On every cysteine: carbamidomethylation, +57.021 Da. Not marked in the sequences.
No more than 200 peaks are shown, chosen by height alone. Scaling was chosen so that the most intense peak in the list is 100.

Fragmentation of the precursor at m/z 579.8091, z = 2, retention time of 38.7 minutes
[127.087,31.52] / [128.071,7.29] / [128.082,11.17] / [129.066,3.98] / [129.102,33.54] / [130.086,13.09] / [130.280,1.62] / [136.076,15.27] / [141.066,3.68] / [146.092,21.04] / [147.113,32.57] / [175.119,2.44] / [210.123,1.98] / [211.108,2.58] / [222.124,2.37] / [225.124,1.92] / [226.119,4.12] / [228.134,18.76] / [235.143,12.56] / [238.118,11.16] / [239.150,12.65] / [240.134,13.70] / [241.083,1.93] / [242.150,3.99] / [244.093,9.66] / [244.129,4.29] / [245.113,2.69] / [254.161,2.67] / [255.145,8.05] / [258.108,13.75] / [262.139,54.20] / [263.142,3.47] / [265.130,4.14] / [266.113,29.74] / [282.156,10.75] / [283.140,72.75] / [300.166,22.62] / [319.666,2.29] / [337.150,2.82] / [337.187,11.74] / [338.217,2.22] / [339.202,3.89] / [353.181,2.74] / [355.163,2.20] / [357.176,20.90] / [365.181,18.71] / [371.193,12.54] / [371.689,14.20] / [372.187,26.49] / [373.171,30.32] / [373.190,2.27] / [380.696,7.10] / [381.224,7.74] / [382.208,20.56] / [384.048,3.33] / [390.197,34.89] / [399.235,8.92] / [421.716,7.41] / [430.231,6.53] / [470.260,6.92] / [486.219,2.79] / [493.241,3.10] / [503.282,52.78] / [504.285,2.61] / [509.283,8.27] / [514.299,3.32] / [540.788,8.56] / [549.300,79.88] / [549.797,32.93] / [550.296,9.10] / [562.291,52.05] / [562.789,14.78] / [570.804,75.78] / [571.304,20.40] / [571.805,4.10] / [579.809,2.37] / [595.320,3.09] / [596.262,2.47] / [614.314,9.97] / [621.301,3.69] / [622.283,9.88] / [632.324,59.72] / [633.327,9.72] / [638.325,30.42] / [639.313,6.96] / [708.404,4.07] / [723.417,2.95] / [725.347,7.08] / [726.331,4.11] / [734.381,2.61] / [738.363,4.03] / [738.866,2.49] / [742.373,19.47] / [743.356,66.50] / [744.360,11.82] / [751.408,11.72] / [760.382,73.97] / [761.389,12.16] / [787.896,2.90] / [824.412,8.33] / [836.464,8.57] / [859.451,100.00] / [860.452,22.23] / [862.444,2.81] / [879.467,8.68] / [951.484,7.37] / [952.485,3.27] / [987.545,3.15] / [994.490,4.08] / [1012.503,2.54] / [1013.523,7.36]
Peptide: QK(+43.01)VQELQDK
Probability correct: 0.45
Next best: (+43.01)-QKVQELQDK [0.40]
Positional isomers that this scan does not fully resolve.
Ions assigned under the best match:
- y1-H2O, 129.10
- y1-NH3, 130.09
- y1, 147.11
- internal VQ, 228.13
- internal LQ, 242.15
- internal QD, 244.09
- y2-H2O, 244.13
- y2-NH3, 245.11
- b4-H2O++, 255.15
- internal QE, 258.11
- y2, 262.14
- y2 13C, 263.14
- b2-H2O, 282.16
- b2-NH3, 283.14
- b2, 300.17
- b5-H2O++, 319.67
- internal QEL-H2O, 353.18
- internal VQE, 357.18
- internal QEL, 371.19
- y6-H2O++, 371.69
- y3-H2O, 372.19
- y3-NH3, 373.17
- y3-H2O 13C, 373.19
- y6++, 380.70
- b3-H2O, 381.22
- b3-NH3, 382.21
- y3, 390.20
- b3, 399.24
- y7-NH3++, 421.72
- y7++, 430.23
- internal VQEL, 470.26
- internal ELQD, 486.22
- y4, 503.28
- y4 13C, 504.29
- b4-H2O, 509.28
- parent-H2O++, 570.80
- parent-H2O++ 13C, 571.30
- parent-H2O++ 13C2, 571.81
- parent++, 579.81
- y5-H2O, 614.31
- y5, 632.32
- y5 13C, 633.33
- b5-H2O, 638.33
- b5-NH3, 639.31
- y6-H2O, 742.37
- y6-NH3, 743.36
- y6-NH3 13C, 744.36
- b6-H2O, 751.41
- y6, 760.38
- y6 13C, 761.39
- y7, 859.45
- y7 13C, 860.45
- b7-H2O, 879.47
- b8-H2O, 994.49
- b8, 1012.50
- y8-NH3, 1013.52

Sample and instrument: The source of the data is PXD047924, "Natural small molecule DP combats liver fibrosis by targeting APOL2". This one is from Homo sapiens. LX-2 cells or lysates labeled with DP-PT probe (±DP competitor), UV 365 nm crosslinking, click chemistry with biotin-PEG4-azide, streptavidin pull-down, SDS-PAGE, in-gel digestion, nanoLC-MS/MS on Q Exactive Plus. The sample: strain: LX-2; material: hepatic stellate cells (live-cell labeling); comparison: 20 µM DP-PT probe versus 20 µM DP-PT probe plus 100 µM DP. Cleavage enzyme: trypsin. How were the ions fragmented? By HCD.